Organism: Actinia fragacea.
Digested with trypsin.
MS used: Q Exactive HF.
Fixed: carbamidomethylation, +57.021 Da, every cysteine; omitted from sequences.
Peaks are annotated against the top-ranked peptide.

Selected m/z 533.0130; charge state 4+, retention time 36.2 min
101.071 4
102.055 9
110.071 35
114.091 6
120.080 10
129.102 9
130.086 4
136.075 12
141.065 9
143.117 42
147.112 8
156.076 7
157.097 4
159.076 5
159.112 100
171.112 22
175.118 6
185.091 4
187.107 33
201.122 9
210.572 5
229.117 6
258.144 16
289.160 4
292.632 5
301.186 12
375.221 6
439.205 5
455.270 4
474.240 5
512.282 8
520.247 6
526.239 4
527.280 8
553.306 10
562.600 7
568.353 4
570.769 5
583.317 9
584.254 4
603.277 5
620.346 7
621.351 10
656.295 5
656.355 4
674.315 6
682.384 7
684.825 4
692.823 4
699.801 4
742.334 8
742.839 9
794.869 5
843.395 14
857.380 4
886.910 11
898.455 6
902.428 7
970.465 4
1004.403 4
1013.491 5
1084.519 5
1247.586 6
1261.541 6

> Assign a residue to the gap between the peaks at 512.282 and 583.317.
The observed gap, 71.035, agrees with the residue mass of alanine (A), 71.037.

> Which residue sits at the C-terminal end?
Lysine, K.

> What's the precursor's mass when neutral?
A neutral mass of 2128.023 Da follows from (m/z − 1.00728) × 4.

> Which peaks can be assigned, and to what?
159.112 a2; 143.117 internal-VA-CO; 110.071 immonium H; 187.107 b2; 171.112 internal-VA; 258.144 b3; 843.395 y15^2; 136.075 immonium Y; 886.910 y16^2; 120.080 immonium F; 201.122 internal-EV-CO; 583.317 y5; 102.055 immonium E; 129.102 y1-H2O; 512.282 y4; 147.112 y1; 562.600 y15^3; 682.384 y6; 898.455 y8; 375.221 y3; 229.117 internal-EV; 1247.586 y11; 1013.491 y9; 1084.519 y10; 794.869 y14^2; 439.205 internal-PGFH; 692.823 y12^2; 157.097 internal-SP-CO; 185.091 internal-SP; 130.086 y1-NH3

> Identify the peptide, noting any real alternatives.
  SVAVSPGFHYADSEVAHVEK - near certain